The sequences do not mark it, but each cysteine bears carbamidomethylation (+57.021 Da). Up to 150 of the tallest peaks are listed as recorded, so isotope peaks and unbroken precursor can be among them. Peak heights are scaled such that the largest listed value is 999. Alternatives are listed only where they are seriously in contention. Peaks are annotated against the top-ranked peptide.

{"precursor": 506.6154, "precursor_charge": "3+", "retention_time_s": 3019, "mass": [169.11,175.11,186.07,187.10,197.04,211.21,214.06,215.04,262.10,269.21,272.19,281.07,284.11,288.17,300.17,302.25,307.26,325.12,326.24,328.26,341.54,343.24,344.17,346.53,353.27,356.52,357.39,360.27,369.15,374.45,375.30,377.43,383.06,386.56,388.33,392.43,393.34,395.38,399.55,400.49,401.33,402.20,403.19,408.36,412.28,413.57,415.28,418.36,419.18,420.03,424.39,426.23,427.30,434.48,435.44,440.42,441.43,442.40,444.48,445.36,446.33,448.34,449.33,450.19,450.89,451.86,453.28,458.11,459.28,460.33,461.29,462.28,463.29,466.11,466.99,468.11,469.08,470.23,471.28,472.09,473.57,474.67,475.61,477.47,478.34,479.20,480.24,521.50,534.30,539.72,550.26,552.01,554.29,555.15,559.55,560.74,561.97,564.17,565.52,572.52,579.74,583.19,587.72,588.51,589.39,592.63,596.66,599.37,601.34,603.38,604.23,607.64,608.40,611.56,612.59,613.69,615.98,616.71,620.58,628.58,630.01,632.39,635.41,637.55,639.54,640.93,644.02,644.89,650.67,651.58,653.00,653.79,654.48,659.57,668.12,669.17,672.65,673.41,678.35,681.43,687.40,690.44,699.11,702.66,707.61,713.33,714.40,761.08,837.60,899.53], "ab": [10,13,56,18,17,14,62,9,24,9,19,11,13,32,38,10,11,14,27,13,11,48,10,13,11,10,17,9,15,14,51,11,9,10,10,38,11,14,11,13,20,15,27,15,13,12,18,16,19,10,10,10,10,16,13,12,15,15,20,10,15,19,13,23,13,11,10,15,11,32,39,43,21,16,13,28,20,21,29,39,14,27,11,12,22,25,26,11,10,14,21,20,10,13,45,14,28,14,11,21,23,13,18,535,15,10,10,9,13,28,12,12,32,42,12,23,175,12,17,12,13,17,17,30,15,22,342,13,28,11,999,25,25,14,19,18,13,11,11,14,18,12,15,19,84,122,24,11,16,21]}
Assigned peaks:
262.10 → y(2) +SR
375.30 → y(3) +L
603.38 → y(5) +VE
588.51 → y(10)^2
653.00 → y(11)^2 +E
214.06 → b(2) +NV
343.24 → b(3) +E
572.52 → b(10)^2
644.02 → y(11)-H2O^2
604.23 → y(5) iso1
Candidate peptides: {"NVEPLKFSVELSR": 0.99}
Modifications: none; Formula: C68H112N18O21; Error: -0.4 ppm; Bond coverage: 5 of 12; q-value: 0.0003; Measured neutral mass: 1516.824 Da

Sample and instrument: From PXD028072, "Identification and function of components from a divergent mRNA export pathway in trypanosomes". Source species: Trypanosoma cruzi Dm28c. Experimental condition: strain: Dm28c; genotype: wild type. The proteins had been digested by trypsin. The data come from LTQ Orbitrap XL ETD. Fragments were measured at unit resolution, so match them within 0.5 m/z.